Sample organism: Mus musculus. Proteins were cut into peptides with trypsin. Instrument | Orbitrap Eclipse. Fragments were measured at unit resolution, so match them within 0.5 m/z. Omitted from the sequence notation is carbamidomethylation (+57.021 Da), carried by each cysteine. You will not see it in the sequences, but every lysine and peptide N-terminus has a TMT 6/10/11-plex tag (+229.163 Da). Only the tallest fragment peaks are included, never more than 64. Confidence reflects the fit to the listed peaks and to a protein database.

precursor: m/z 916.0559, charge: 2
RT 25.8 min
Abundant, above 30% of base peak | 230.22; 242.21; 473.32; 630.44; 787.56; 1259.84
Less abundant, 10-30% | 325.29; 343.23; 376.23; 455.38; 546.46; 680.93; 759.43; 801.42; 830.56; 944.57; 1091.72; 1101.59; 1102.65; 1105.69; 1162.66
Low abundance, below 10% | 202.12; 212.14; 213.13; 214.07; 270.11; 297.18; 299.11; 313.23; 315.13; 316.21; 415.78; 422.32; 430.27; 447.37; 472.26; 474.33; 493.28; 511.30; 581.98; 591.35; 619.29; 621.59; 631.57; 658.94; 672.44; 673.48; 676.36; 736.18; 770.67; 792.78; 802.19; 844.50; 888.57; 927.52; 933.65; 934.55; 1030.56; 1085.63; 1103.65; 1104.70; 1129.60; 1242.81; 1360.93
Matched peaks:
376.23: y1
1030.56: y7
343.23: b1
472.26: b2
672.44: b4
801.42: b5
1129.60: b8
1101.59: a8
Peptide call: LESIENLTGLRK (0.80)
Precursor neutral mass: 1830.097 Da